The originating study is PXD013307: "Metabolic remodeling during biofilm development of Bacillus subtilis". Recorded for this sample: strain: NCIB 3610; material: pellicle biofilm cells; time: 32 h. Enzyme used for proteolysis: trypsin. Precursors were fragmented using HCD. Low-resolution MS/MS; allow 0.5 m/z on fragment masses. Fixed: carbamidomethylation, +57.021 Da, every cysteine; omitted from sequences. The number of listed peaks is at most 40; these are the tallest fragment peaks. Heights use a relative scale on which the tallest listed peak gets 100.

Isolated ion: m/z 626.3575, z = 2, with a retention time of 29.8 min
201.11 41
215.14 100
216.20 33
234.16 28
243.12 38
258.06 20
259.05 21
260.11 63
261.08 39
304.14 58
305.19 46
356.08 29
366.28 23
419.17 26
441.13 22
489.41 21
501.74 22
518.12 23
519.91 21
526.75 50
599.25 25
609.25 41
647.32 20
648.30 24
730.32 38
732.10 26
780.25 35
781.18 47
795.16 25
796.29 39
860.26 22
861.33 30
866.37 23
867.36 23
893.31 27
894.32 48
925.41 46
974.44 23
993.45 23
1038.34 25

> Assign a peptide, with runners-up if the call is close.
  SLGQHDAAIVLK (99%)

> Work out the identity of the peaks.
| m/z | ion |
|---|---|
| 260.11 | y2 |
| 526.75 | y10++ |
| 201.11 | b2 |
| 780.25 | b8 |
| 893.31 | b9 |
| 974.44 | b10-H2O |
| 866.37 | y8 |
| 258.06 | b3 |